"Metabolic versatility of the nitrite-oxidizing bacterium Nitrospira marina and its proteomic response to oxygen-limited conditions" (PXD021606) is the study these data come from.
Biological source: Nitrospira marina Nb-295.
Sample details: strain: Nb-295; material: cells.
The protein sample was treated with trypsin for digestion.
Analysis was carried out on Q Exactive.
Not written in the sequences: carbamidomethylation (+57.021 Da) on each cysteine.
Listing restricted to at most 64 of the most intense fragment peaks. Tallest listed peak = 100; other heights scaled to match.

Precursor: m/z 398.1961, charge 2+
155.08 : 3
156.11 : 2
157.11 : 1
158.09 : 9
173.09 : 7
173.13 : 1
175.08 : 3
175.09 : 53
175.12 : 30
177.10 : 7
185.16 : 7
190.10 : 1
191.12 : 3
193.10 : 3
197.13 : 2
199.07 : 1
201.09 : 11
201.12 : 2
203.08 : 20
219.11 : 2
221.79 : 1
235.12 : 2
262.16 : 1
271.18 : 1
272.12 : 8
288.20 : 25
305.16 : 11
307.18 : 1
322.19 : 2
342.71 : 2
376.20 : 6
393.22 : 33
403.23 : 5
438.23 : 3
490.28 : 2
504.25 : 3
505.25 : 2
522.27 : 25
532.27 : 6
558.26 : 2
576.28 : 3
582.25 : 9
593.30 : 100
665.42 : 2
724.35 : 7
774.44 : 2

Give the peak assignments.
175.12 = y1 +R; 322.19 = y2 +F; 393.22 = y3 +A; 522.27 = y4 +E; 593.30 = y5 +A; 724.35 = y6 +M; 203.08 = b2 +AM; 157.11 = y1-H2O; 158.09 = y1-NH3; 305.16 = y2-NH3; 376.20 = y3-NH3; 504.25 = y4-H2O; 576.28 = y5-NH3; 175.09 = a2; 173.09 = int(AE-CO); 191.12 = int(AF-CO); 201.09 = int(AE); 219.11 = int(AF); 272.12 = int(AEA)

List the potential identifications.
AMAEAFR
Confidence in the match: near certain, 99%
Other candidates: n/a

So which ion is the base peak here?
The identity of the m/z 593.30 peak is y5: the last 5 residues (AEAFR), charge 1+.

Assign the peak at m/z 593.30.
m/z 593.30: y5, the last 5 residues (AEAFR), charge 1+.

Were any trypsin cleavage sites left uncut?
Zero missed sites.